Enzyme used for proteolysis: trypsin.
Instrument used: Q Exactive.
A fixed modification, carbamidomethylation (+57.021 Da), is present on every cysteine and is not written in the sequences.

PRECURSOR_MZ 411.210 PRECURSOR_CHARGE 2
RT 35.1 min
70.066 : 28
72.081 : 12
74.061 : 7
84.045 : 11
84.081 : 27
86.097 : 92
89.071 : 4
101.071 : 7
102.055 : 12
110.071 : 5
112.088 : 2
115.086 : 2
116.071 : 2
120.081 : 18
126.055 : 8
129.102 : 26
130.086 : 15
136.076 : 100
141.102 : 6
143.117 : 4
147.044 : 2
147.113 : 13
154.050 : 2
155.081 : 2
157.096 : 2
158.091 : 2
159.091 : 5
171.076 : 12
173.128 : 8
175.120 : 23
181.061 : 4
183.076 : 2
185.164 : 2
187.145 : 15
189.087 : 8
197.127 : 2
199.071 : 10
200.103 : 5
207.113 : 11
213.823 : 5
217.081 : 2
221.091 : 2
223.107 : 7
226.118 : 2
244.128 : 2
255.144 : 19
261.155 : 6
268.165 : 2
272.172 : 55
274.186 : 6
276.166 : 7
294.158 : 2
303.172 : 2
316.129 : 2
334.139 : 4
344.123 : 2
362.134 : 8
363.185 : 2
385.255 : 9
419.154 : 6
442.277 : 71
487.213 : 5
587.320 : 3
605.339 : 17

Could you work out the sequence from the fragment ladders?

From precursor m/z 411.210 and charge 2+, the neutral mass comes to 820.405 Da.

The y-ion series, read from the C-terminus, with a start of 19.018 (water plus a proton):
y1 175.120: +156.102 = R
y2 272.172: +97.052 = P
y3 385.255: +113.083 = L/I
y4 442.277: +57.022 = G
y5 605.339: +163.062 = Y
Interval from the last y ion to the full peptide (MH+): 216.07 = possibly D + T, or E + S

Result: [216.07 Da]YGLPR, incomplete where a mass is shown. Mass does not tell L from I, so L stands for either.

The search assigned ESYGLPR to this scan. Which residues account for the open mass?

216.07: ES, 216.075 by calculation
Whole peptide: calculated 820.408 Da, measured 820.405.

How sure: 0.99
Interpreted peaks:
70.07: imm P
84.05: imm E-H2O
86.10: imm L/I
102.06: a1+
112.09: imm R-NH3
136.08: imm Y
158.09: y1-NH3+
175.12: y1+
189.09: a2+
199.07: b2-H2O+
217.08: b2+
221.09: internal-YG
255.14: y2-NH3+
268.17: internal-GLP
272.17: y2+
303.17: y5++
362.13: b3-H2O+
385.26: y3+
419.15: b4-H2O+
442.28: y4+
605.34: y5+